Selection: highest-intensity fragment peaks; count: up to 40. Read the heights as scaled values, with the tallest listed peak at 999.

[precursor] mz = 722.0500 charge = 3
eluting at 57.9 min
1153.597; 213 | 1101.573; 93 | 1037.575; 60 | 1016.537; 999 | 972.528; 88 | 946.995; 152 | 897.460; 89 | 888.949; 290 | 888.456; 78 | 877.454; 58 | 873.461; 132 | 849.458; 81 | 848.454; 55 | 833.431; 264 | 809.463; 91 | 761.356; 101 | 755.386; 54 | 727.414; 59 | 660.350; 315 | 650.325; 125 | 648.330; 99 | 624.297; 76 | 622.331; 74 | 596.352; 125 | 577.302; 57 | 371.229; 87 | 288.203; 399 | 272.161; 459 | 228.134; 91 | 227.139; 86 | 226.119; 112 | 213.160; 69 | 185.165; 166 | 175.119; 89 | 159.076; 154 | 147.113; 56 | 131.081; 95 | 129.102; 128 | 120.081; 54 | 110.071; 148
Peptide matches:
- SAIVQGVENLHPATVSASDLR | 99%
Formula: C92H154N28O32
Mass error: -0.1 ppm
Matched intensity: 68%
Species: Dehalobacter restrictus
Peak annotations: y10 at 1016.537; b3 at 272.161; y2 at 288.203; y17-NH3^2 at 888.949; y16^2 at 833.431; y11 at 1153.597; int IV-CO at 185.165; b2 at 159.076; y18^2 at 946.995; immonium H at 110.071; y6 at 648.330; a2 at 131.081; int VQ at 228.134; y17^2 at 897.460; y1 at 175.119; b4 at 371.229; y17-H2O^2 at 888.456; int IV at 213.160; y11^2 at 577.302; y8 at 848.454; y14^2 at 755.386

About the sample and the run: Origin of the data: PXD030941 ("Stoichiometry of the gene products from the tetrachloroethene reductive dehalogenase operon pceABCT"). Species sampled: Dehalobacter restrictus. Protein cleavage by trypsin. Spectra from Orbitrap Exploris 480, fragmentation method HCD.